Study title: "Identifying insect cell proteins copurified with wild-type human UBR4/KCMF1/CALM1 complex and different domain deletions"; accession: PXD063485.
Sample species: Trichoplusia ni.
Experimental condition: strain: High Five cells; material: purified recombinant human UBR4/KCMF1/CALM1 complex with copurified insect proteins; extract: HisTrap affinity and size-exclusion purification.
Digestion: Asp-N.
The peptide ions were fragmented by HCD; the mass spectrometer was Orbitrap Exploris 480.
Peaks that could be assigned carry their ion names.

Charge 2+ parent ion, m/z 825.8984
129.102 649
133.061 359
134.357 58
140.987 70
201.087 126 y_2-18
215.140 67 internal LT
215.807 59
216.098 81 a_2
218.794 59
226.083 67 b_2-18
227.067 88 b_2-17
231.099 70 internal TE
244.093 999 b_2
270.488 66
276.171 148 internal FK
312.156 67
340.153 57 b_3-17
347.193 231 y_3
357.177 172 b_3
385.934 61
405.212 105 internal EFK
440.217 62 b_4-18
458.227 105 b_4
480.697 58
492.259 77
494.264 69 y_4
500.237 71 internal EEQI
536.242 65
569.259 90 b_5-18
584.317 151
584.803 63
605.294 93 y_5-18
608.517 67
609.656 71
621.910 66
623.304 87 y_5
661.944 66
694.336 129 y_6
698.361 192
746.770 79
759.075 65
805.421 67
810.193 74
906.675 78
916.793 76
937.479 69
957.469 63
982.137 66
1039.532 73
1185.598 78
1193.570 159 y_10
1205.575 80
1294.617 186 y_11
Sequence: DQLTEEQIAEFKEA
Est. probability: 0.99
Elemental formula: C71H111N17O28 | Bond coverage: 7 of 13 | Protein: Calmodulin isoform X1 (LOC113505800, A0A7E5WVW2) | Location: 7-20 | Observed mass: 1649.782 Da | Residues the ladder does not order: D1-Q2, E5-I8, K12-A14